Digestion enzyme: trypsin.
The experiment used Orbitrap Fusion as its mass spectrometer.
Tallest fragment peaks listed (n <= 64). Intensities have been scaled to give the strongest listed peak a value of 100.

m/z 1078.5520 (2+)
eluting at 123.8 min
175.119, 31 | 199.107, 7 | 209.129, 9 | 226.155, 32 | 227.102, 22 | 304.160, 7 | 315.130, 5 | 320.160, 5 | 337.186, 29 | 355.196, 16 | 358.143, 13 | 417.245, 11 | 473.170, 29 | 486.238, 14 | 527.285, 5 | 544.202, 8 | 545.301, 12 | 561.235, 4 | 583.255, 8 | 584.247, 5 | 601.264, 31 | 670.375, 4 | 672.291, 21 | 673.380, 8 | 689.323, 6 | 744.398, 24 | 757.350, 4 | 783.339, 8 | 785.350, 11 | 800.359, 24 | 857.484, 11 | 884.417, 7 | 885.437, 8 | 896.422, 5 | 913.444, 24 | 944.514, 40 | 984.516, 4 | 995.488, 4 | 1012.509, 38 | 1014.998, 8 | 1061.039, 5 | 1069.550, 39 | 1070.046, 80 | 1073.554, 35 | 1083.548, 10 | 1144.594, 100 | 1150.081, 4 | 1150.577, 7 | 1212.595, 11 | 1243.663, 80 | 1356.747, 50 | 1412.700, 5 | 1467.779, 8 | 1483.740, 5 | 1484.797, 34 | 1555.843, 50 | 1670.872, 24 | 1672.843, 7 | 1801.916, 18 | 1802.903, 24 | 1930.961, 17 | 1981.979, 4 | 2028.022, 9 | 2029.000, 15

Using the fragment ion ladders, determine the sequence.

Precursor m/z 1078.5520, charge 2+, neutral mass 2155.089 Da.

y series (read from the C-terminus; start 19.018, water plus a proton):
y1 175.119: +156.101 = R
y2 304.160: +129.041 = E
y3 417.245: +113.085 = L/I
y4 545.301: +128.056 = Q
y6 744.398: +199.097 = a gap (could be A + Q, in either order)
y7 857.484: +113.086 = L/I
y8 944.514: +87.030 = S
y9 1073.554: +129.040 = E
y10 1144.594: +71.040 = A
y11 1243.663: +99.069 = V
y12 1356.747: +113.084 = L/I
y13 1484.797: +128.050 = Q
y14 1555.843: +71.046 = A
y15 1670.872: +115.029 = D
y16 1801.916: +131.044 = M
y17 1930.961: +129.045 = E
y18 2028.022: +97.061 = P
Beyond the last y ion, up to the whole peptide (MH+): 128.07 = K

Beginning at a proton (1.007), read the b ions from the N-terminus:
b2 226.155: +225.148 = a gap (could be K + P, in either order)
b3 355.196: +129.041 = E
b4 486.238: +131.042 = M
b5 601.264: +115.026 = D
b7 800.359: +199.095 = a gap (could be A + Q, in either order)
b8 913.444: +113.085 = L/I
b9 1012.509: +99.065 = V
b10 1083.548: +71.039 = A
b11 1212.595: +129.047 = E
b13 1412.700: +200.105 = a gap (could be L/I + S, or T + V, in either order)
b14 1483.740: +71.040 = A
b(n) 1981.979: +498.239 = a gap that this step does not resolve
What is left from the last b ion to MH+ less water: 156.11 = R

Given the precursor mass, the b ion at 1483.740 and the y ion at 545.301 break bonds that are 128.06 apart: Q

The sequence assigned to this spectrum is KPEMDAQLVAESIAQQLER, and its computed mass is 2155.094 Da. The steps do not tell L from I, so the letters chosen there are not shown by the ladders.

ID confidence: near certain, 99%
What each peak is:
y1: 175.119
int(PE-CO): 199.107
b2-NH3: 209.129
b2: 226.155
int(PE): 227.102
y2: 304.160
int(DAQ): 315.130
b3-H2O: 337.186
b3: 355.196
int(PEM): 358.143
y3: 417.245
int(PEMD): 473.170
b4: 486.238
int(PEMDA): 544.202
y4: 545.301
b5-H2O: 583.255
b5: 601.264
y6: 744.398
b7-NH3: 783.339
b7: 800.359
y7: 857.484
b8-NH3: 896.422
b8: 913.444
y8: 944.514
a9: 984.516
b9-NH3: 995.488
b9: 1012.509
precursor-H2O(2+): 1069.550
precursor-NH3(2+): 1070.046
y9: 1073.554
b10: 1083.548
y10: 1144.594
b11: 1212.595
y11: 1243.663
y12: 1356.747
b13: 1412.700
y13-NH3: 1467.779
b14: 1483.740
y13: 1484.797
y14: 1555.843
y15: 1670.872
y16: 1801.916
y17: 1930.961
b18: 1981.979
y18: 2028.022